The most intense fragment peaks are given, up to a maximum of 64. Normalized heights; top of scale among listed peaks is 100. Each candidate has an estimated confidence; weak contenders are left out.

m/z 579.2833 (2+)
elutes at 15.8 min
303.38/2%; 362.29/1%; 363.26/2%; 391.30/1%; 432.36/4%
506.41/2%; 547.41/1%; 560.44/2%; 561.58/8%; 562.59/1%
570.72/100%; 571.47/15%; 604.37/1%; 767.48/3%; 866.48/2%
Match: QYVYGDERK - 99%
PTMs: none; Elemental formula: C51H76N14O17; Mass error: +0.7 ppm; Explained intensity: 78%; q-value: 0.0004; Residues the ladder does not order: Q1-Y2, Y4-D6, R8-K9
Fragment assignments: y2+ at 303.38, y3+ at 432.36, y6+ at 767.48, y7+ at 866.48, b3+ at 391.30, a3+ at 363.26, precursor-H2O++ at 570.72

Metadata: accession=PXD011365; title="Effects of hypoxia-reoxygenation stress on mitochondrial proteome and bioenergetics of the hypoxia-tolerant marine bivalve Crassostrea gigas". The sample was obtained from Magallana gigas. Conditions of this sample: material: gill mitochondria. Cleavage enzyme: trypsin. Fragmentation used: CID. The fragment scans are low resolution (about ±0.5 m/z).